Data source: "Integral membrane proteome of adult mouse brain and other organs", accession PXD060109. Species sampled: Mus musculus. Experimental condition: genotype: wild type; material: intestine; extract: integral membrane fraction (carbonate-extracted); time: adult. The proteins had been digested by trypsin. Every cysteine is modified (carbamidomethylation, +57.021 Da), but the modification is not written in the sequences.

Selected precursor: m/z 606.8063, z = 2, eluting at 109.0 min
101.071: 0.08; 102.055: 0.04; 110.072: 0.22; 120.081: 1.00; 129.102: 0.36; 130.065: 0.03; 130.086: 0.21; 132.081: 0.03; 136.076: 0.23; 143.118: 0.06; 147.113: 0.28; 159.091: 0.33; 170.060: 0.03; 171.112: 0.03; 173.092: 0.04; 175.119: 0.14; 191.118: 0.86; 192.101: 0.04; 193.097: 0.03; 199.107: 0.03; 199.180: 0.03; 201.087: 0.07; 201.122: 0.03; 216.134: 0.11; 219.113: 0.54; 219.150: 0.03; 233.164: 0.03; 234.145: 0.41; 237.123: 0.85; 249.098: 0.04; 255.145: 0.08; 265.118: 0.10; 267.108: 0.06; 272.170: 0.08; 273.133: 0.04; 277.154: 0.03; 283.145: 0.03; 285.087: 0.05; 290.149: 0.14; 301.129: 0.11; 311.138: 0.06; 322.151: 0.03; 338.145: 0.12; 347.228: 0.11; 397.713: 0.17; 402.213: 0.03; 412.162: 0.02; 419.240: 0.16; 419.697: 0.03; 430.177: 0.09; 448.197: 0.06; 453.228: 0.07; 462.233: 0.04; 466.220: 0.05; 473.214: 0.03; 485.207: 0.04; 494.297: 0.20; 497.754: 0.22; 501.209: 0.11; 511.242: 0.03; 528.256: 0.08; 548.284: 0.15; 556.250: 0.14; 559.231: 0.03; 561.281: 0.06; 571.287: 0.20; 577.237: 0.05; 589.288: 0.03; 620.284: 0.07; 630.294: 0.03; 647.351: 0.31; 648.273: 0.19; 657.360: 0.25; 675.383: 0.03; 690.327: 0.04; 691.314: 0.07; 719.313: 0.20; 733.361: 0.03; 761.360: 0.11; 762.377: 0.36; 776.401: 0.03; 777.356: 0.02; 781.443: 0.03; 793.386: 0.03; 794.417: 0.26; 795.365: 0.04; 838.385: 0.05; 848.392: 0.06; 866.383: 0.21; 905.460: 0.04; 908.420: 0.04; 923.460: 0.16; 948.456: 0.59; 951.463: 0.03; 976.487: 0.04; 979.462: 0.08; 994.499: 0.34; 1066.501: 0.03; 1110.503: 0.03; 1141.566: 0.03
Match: AFAEHYFLSK
Confidence: secure
Elemental formula: C59H81N13O15
Calculated monoisotopic mass: 1211.5975 Da
Precursor error: +0.4 ppm
Explained intensity: 62%
Cleavages seen: 9 of 9
Protein match: unspecific monooxygenase (Cyp2c65, Q148B1)
Taxon: Mus musculus
Termini: one end was not made by the enzyme
Residues the ladder does not order: none
Peaks accounted for:
* 147.113 = y1+
* 234.145 = y2+
* 347.228 = y3+
* 494.297 = y4+
* 657.360 = y5+
* 794.417 = y6+
* 397.713 = y6++
* 923.460 = y7+
* 462.233 = y7++
* 994.499 = y8+
* 497.754 = y8++
* 1141.566 = y9+
* 571.287 = y9++
* 219.113 = b2+
* 290.149 = b3+
* 556.250 = b5+
* 719.313 = b6+
* 866.383 = b7+
* 979.462 = b8+
* 1066.501 = b9+
* 129.102 = y1-H2O+
* 130.086 = y1-NH3+
* 216.134 = y2-H2O+
* 776.401 = y6-H2O+
* 453.228 = y7-H2O++
* 976.487 = y8-H2O+
* 191.118 = a2+
* 528.256 = a5+
* 838.385 = a7+
* 173.092 = int. AE-CO
* 201.087 = int. AE
* 201.122 = int. LS
* 249.098 = int. EH-H2O
* 267.108 = int. EH
* 273.133 = int. HY-CO
* 283.145 = int. YF-CO
* 301.129 = int. HY
* 311.138 = int. YF
* 338.145 = int. AEH
* 448.197 = int. HYF
* 501.209 = int. AEHY
* 561.281 = int. HYFL
* 577.237 = int. EHYF
* 102.055 = E immonium
* 110.072 = H immonium
* 120.081 = F immonium
* 136.076 = Y immonium